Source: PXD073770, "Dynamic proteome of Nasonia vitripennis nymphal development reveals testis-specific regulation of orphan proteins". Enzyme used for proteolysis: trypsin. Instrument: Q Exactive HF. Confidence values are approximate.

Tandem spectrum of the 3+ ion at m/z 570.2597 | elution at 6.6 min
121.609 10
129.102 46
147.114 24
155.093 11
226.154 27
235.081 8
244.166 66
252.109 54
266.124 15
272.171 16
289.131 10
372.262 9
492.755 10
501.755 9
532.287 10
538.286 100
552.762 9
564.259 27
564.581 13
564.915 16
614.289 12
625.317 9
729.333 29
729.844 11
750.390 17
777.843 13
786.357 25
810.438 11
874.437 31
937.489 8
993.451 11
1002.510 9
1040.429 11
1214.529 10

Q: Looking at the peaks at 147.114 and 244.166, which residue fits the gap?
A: The interval measures 97.052 and matches proline (P), residue mass 97.053.

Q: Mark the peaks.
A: 147.114 -> y1 +K; 244.166 -> y2 +P; 372.262 -> y3 +K; 532.287 -> y4 +C(+57.02); 614.289 -> y10^2; 729.333 -> y12^2 +TE; 786.357 -> y13^2 +N; 252.109 -> b2 +HN; 1040.429 -> b9; 129.102 -> y1-H2O; 226.154 -> y2-H2O; 777.843 -> y13-NH3^2; 235.081 -> b2-NH3; 564.259 -> precursor-H2O^3; 564.581 -> precursor-NH3^3; 289.131 -> internal C(+57.02)K; 564.915 -> precursor-NH3^3+i

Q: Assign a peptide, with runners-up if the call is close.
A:
#1 HNTEGINC(+57.02)NHC(+57.02)KPK (99%)

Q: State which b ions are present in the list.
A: b2 and b9.

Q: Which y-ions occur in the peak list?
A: y1, y2, y3, y4, y10, y12 and y13.